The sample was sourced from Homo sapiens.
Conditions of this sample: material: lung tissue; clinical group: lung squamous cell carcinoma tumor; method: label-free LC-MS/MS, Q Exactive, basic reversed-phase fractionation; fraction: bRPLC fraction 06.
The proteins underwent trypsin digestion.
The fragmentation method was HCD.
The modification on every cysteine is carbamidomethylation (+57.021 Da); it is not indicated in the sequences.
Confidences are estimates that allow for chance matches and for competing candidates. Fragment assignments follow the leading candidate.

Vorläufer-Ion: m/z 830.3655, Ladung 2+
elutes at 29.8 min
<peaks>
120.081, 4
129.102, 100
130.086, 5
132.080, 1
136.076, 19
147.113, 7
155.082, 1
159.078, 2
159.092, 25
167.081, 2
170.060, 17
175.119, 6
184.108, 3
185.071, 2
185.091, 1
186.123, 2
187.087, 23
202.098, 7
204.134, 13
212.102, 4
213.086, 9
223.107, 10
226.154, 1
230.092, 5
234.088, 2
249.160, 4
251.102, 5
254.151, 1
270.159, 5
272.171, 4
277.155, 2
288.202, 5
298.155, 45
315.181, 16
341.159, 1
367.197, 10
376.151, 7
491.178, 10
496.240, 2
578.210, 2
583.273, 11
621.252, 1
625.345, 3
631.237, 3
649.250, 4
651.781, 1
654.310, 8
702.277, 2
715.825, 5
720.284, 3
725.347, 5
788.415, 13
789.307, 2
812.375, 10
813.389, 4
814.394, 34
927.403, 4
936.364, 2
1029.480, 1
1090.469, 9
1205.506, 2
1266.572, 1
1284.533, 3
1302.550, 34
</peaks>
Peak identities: 147.11 -> y1, 204.13 -> y2, 367.20 -> y3, 496.24 -> y4, 583.27 -> y5, 654.31 -> y6, 725.35 -> y7, 812.38 -> y8, 927.40 -> y9, 1090.47 -> y10, 1205.51 -> y11, 1302.55 -> y12, 651.78 -> y12 2+, 715.83 -> y13 2+, 230.09 -> b1, 129.10 -> y1-H2O, 130.09 -> y1-NH3, 186.12 -> y2-H2O, 1284.53 -> y12-H2O, 341.16 -> b2-NH3, 720.28 -> b12-NH3 2+, 202.10 -> a1, 376.15 -> internal-PDY, 491.18 -> internal-PDYD, 578.21 -> internal-PDYDS, 649.25 -> internal-PDYDSA, 136.08 -> imm(Y), 159.09 -> imm(W)
Best candidate: [Carbamyl]-WKPDYDSAASEYGK, very strong, 99%
Modified residues: carbamylation on the N-terminus
Molecular formula: C74H102N18O26
Theoretical neutral mass: 1658.7213 Da
Mass error: -2.9 ppm
Intensity explained: 57%
Bonds covered: 13 of 13
Protein match: Gamma-soluble NSF attachment protein (NAPG, Q99747)
Organism: Homo sapiens
Order not fixed by the main ion series: none